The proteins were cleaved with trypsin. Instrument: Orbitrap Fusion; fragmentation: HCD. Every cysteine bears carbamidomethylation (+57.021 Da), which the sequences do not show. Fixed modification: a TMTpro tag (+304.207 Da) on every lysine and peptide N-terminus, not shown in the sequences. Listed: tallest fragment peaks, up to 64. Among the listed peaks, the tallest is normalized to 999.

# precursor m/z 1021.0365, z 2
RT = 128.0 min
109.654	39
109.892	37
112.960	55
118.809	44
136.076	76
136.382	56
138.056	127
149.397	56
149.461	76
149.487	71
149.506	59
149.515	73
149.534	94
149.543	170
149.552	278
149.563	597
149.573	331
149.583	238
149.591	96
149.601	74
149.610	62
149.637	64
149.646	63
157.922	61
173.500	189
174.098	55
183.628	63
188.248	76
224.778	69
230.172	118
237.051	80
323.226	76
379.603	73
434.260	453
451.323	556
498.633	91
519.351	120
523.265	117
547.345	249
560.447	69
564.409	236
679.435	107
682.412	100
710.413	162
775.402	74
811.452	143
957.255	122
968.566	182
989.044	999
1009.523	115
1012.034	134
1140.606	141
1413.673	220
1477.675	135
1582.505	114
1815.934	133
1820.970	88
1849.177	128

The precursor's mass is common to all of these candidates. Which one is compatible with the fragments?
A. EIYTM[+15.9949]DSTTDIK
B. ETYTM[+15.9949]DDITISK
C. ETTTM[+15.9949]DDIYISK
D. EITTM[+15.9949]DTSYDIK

Answer: A (EIYTM[+15.9949]DSTTDIK).

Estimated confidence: 0.99
Peak annotations:
136.08 imm Y
434.26 b1+
451.32 y1+
519.35 a2+
547.35 b2+
564.41 y2+
679.44 y3+
682.41 a3+
710.41 b3+
811.45 b4+
968.57 y6+
989.04 precursor-CH4SO++
1009.52 b6-CH4SO+
1012.03 precursor-H2O++
1413.67 b10-CH4SO+
1477.68 b10+